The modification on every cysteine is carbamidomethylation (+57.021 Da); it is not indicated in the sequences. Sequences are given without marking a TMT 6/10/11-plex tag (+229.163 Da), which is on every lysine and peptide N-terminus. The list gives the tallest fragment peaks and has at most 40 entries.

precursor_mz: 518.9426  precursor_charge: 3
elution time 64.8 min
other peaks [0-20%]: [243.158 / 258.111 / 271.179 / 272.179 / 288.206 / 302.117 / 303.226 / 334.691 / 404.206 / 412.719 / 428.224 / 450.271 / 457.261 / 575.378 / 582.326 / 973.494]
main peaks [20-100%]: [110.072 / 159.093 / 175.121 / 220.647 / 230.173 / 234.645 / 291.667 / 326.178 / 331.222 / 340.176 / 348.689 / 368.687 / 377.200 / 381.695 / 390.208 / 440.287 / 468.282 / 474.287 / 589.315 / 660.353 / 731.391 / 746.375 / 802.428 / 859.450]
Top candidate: THNNGAAADWLR [99%]
Modifications: only the fixed ones
Formula: C64[13C]4H104N21[15N]O20
Calculated mass: 1553.7902 Da
Precursor error: +10.1 ppm
Explained intensity: 81%
Backbone bonds with an ion: 11 of 11
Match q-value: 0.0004
Protein match: Urocanate reductase (Dhaf_3960, B8FSI5)
Peptide ends: one end was not made by the enzyme
Stretches of unproven order: none
Identified fragments: {"110.07": "imm H", "159.09": "imm W", "175.12": "y1", "230.17": "tag ion", "234.65": "b2++", "258.11": "int. AAD", "271.18": "y2-NH3", "288.21": "y2", "291.67": "b3++", "302.12": "int. DW", "303.23": "a1", "331.22": "b1", "340.18": "b4-NH3++", "348.69": "b4++", "368.69": "b5-NH3++", "377.20": "b5++", "404.21": "b6-NH3++", "412.72": "b6++", "440.29": "a2", "450.27": "b2-H2O", "457.26": "y3-NH3", "468.28": "b2", "474.29": "y3", "582.33": "b3", "589.32": "y4", "660.35": "y5", "731.39": "y6", "802.43": "y7", "859.45": "y8", "973.49": "y9"}

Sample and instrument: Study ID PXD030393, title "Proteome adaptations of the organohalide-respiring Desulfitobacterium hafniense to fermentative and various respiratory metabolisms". The sample analysed here came from Desulfitobacterium hafniense DCB-2. Conditions of this sample: strain: DCB-2; material: cells; extract: OFF-Gel peptide fraction; fraction: 09. Digest: trypsin. These are HCD spectra acquired on Orbitrap Fusion Lumos.